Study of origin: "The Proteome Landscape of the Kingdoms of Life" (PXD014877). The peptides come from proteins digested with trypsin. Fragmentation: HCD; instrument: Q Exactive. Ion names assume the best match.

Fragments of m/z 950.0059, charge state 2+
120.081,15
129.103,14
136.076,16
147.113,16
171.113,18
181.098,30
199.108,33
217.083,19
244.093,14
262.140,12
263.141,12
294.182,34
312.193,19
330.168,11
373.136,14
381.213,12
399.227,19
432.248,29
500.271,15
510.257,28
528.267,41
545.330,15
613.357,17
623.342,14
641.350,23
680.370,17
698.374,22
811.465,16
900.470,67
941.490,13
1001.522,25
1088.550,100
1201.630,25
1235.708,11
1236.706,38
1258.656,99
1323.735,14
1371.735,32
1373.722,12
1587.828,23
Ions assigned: 147.113 = y1 +K | 262.140 = y2 +D | 432.248 = y4 +GL | 545.330 = y5 +L | 900.470 = y8 +PEE | 1001.522 = y9 +T | 1088.550 = y10 +S | 1201.630 = y11 +I | 1258.656 = y12 +G | 1371.735 = y13 +L | 1587.828 = y15 +SE | 199.108 = b2 +PT | 312.193 = b3 +L | 399.227 = b4 +S | 528.267 = b5 +E | 641.350 = b6 +L | 698.374 = b7 +G | 811.465 = b8 +I | 129.103 = y1-H2O | 181.098 = b2-H2O | 294.182 = b3-H2O | 381.213 = b4-H2O | 510.257 = b5-H2O | 623.342 = b6-H2O | 680.370 = b7-H2O | 171.113 = a2 | 500.271 = a5 | 613.357 = a6 | 941.490 = parent-NH3++ | 217.083 = int SE | 330.168 = int LSE
Peptide: PTLSELGISTPEELGLDK - almost certain
Formula: C83H139N19O31
Calculated mass: 1897.9884 Da
Mass error: +4.6 ppm
Share of listed intensity explained: 85%
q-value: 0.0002
Neutral mass: 1897.997 Da
Residues whose order the peaks leave open: P1-T2, P11-E13, G15-L16